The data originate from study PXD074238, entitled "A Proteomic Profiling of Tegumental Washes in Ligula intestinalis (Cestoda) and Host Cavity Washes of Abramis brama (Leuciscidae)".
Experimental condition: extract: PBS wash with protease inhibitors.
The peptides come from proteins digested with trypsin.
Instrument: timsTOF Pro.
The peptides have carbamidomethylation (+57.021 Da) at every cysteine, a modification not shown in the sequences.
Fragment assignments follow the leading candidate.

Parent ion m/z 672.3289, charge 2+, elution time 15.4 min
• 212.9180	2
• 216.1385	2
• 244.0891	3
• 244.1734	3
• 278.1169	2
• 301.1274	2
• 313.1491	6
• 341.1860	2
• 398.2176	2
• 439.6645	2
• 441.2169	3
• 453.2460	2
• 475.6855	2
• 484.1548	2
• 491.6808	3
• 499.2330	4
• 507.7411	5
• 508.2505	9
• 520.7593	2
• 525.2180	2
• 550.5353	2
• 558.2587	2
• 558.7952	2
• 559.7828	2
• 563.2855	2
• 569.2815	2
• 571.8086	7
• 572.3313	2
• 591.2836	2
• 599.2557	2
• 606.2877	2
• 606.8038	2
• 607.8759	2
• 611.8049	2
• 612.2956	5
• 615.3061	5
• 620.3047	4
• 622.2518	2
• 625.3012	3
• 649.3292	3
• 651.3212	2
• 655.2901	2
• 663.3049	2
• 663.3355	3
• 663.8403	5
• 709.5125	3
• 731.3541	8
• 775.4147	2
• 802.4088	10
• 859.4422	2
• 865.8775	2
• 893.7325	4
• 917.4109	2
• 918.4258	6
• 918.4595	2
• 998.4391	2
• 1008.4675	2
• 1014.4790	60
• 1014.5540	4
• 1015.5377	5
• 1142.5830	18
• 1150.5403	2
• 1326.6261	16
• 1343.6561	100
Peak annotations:
731.35,y_6
802.41,y_7 +A
917.41,y_8 +D
1014.48,y_9 +P
507.74,y_9++
1142.58,y_10 +K
615.31,y_11++ +S
520.76,b_10++
499.23,y_9-NH3++
563.29,y_10-NH3++
606.80,y_11-NH3++
313.15,b_3-NH3
525.22,b_5-NH3
663.34,precursor-H2O++
1343.66,precursor
663.84,precursor-H2O++ isotope
Peptide candidates: {"NSKPDANEALER": "confident"}
Monoisotopic mass: 1342.6477 Da
Precursor error: -3.3 ppm
Cleavages seen: 7 of 11
Precursor neutral mass: 1342.643 Da